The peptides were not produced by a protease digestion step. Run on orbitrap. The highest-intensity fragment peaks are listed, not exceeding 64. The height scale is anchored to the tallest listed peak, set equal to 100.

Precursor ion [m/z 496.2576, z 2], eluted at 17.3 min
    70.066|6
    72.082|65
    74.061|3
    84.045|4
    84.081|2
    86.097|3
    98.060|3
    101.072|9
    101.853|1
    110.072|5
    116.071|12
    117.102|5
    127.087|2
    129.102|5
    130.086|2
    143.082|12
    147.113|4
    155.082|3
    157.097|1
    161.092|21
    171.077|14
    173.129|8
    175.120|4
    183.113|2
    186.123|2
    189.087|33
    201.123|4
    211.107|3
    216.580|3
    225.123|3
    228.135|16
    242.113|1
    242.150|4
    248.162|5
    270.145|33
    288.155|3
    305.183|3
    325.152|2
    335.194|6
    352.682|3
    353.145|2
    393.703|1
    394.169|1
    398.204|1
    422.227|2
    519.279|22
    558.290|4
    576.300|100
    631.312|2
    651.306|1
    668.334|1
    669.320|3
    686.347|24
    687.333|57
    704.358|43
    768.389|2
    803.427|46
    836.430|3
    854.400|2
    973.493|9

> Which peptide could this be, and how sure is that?
STVQGPSSTK
Confidence: near certain

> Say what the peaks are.
147.113 = y1, 248.162 = y2, 335.194 = y3, 422.227 = y4, 519.279 = y5, 576.300 = y6, 704.358 = y7, 352.682 = y7++, 803.427 = y8, 189.087 = b2, 288.155 = b3, 129.102 = y1-H2O, 130.086 = y1-NH3, 558.290 = y6-H2O, 686.347 = y7-H2O, 687.333 = y7-NH3, 393.703 = y8-NH3++, 171.077 = b2-H2O, 270.145 = b3-H2O, 398.204 = b4-H2O, 161.092 = a2, 127.087 = internal GP-CO, 155.082 = internal GP, 173.129 = internal TV-CO, 183.113 = internal TV-H2O, 201.123 = internal TV, 228.135 = internal VQ, 242.113 = internal GPS, 70.066 = imm. P, 72.082 = imm. V, 74.061 = imm. T, 84.045 = imm. Q-NH3, 84.081 = imm. K-NH3, 101.072 = imm. Q

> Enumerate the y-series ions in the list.
y1, y2, y3, y4, y5, y6, y7 and y8.

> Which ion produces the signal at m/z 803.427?
Ion: y8. m/z: 803.427. Corresponds to the last 8 residues (VQGPSSTK), charge 1+.